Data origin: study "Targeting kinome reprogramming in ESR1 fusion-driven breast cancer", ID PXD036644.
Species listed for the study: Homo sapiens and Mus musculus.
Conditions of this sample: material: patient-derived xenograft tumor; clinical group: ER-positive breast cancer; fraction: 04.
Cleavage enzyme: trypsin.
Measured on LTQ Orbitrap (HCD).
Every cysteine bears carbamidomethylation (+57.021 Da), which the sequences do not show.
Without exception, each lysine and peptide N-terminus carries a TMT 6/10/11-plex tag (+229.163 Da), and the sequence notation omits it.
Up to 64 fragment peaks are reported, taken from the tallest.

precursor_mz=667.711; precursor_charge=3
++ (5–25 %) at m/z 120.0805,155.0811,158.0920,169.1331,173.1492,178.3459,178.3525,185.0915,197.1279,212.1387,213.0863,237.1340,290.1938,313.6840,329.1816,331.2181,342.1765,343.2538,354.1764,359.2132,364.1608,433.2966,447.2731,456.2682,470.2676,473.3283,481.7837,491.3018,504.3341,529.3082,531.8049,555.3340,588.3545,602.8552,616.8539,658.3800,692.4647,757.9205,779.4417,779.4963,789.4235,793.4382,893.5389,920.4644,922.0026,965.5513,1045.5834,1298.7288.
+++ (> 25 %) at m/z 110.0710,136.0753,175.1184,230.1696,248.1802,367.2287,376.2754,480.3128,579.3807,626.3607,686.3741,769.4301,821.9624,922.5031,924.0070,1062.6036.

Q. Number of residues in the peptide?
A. 17 residues.

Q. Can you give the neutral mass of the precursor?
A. A neutral mass of 2000.111 Da follows from (m/z − 1.00728) × 3.

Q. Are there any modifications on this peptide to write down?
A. No, nothing to report.

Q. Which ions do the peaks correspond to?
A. 175.12 y1, 769.43 y8, 965.55 y10, 1062.60 y11, 531.80 y11^2+, 658.38 y13^2+, 821.96 y16^2+, 359.21 b1, 456.27 b2, 555.33 b3, 686.37 b4, 470.27 b6^2+, 616.85 b9^2+, 757.92 b12^2+, 793.44 b13^2+, 158.09 y1-NH3, 1045.58 y11-NH3, 1298.73 y13-NH3, 922.50 b6-NH3, 331.22 a1, 354.18 internal-PANA, 230.17 intact tag

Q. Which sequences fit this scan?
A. EPVMPRPPVPANALGAR
Reliability: 0.99

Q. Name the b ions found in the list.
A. b1, b2, b3, b4, b6, b9, b12 and b13.